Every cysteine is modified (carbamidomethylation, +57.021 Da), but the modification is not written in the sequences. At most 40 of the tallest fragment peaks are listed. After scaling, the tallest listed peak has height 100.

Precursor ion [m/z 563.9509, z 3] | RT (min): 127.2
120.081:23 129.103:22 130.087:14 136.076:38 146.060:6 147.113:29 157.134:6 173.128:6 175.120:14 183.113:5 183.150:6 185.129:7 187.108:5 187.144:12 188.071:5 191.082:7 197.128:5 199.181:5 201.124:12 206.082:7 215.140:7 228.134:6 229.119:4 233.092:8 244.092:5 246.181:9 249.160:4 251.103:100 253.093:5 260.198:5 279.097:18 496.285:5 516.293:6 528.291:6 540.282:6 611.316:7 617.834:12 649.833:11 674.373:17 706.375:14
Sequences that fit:
1. DYLNEVRPYFM(ox)VK, firm, 99%
Theoretical neutral mass: 1688.8232 Da | Precursor mass error: +4.5 ppm | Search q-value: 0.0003 | From protein: Probable glutathione S-transferase 7 (gst-7, P91253) | Location: 97-109 | Taxon: Caenorhabditis elegans | Neutral mass: 1688.831 Da
Fragment annotation: a2 (251.103) | imm(Y) (136.076) | y1 (147.113) | imm(F) (120.081) | y1-H2O (129.103) | b2 (279.097) | y11-CH4SO++ (674.373) | y1-NH3 (130.087) | y11++ (706.375) | y10-CH4SO++ (617.834) | internal EV-CO (201.124) | y10++ (649.833) | y2 (246.181) | internal VRPY (516.293) | internal LN (228.134) | y4 (540.282) | y8++ (528.291) | internal NE (244.092) | internal EV (229.119)

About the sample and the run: The study's record names Caenorhabditis elegans and Homo sapiens. Enzyme used for proteolysis: trypsin. Mass spectrometer Q Exactive HF, fragmentation HCD.